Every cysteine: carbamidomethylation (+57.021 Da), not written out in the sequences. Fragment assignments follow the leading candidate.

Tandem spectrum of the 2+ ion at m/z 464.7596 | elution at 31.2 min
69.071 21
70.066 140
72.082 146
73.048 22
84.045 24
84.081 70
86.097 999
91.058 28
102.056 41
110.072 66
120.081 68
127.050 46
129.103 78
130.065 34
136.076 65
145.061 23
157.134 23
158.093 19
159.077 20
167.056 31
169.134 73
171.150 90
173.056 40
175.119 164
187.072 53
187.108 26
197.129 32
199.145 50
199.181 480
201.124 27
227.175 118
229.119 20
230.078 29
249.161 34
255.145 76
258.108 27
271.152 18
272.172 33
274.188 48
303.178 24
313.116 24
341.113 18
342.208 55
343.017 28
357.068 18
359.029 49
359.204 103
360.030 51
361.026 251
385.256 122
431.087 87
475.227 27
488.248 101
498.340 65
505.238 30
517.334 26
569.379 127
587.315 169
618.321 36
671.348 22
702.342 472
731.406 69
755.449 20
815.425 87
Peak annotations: 70.066 immonium P; 72.082 immonium V; 84.045 immonium E-H2O; 86.097 immonium L/I; 102.056 immonium E; 158.093 y1-NH3; 175.119 y1; 199.181 a2; 201.124 int. LD-CO; 227.175 b2; 229.119 int. LD; 255.145 y2-NH3; 272.172 y2; 359.204 y3; 488.248 y4; 587.315 y5; 702.342 y6; 815.425 y7
Interpretation: ILDVESPR (prob. 0.99)
Modifications: none
Theoretical neutral mass: 927.5025 Da
Intensity explained: 59%
Organism: Frankia alni

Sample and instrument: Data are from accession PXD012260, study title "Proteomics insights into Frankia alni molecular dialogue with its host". The specimen is from Frankia alni ACN14a. Proteins briefly run into SDS-PAGE, excised as a single band, trypsin-digested; peptides analysed by nanoLC-MS/MS on a Q Exactive HF. Digestion was done with trypsin.